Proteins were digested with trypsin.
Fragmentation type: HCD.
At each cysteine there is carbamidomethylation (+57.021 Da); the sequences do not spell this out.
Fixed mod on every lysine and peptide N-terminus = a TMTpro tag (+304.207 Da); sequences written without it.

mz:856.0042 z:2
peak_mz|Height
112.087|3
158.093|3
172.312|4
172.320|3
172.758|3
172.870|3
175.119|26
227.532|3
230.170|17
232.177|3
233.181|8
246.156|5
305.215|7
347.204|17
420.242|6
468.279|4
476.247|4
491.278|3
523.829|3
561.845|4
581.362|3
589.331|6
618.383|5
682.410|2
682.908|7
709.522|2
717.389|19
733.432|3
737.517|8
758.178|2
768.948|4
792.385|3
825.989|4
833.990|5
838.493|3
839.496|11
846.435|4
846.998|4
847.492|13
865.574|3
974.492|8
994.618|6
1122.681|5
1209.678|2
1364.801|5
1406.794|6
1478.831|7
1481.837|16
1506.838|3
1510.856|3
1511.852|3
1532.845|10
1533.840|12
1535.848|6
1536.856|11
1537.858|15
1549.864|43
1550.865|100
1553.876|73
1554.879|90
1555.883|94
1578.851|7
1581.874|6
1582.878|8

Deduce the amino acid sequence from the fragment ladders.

A neutral mass of 1709.994 Da follows from the precursor at m/z 856.0042 with charge 2+.

From a start of water plus a proton (19.018), the y ions read from the C-terminal end:
y1 175.119: +156.101 = R
y2 246.156: +71.037 = A
y3 347.204: +101.048 = T
y4 476.247: +129.043 = E
y5 589.331: +113.084 = L/I
y6 717.389: +128.058 = Q
y7 846.435: +129.046 = E
y8 974.492: +128.057 = Q
Interval from the last y ion to the full peptide (MH+): 736.51 = K(+304.21) with the terminal +304.21

From the N-terminus, the b series, with one proton (1.007) as its origin:
b1 737.517: +736.510 = K(+304.21) with the terminal +304.21
b2 865.574: +128.057 = Q
b3 994.618: +129.044 = E
b4 1122.681: +128.063 = Q
b6 1364.801: +242.120 = a gap (could be E + L/I, or N + Q, in either order)
Whole peptide (MH+, less water) minus the last b ion: 328.19 = residues left unassigned

The peptide in the match is KQEQLETAR, at 1709.992 Da by calculation. The mass differences alone cannot distinguish L from I.

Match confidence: secure
Annotation:
y1+ 175.12
y2+ 246.16
y3+ 347.20
y4+ 476.25
y5+ 589.33
y6+ 717.39
y7+ 846.44
y8+ 974.49
b1+ 737.52
b2+ 865.57
b3+ 994.62
b4+ 1122.68
b4++ 561.85
b5++ 618.38
b6+ 1364.80
b6++ 682.91
b7++ 733.43
b8++ 768.95
y1-NH3+ 158.09
a1+ 709.52
precursor-H2O++ 847.00
precursor-NH3++ 847.49
imm. R-NH3 112.09
whole tag 305.22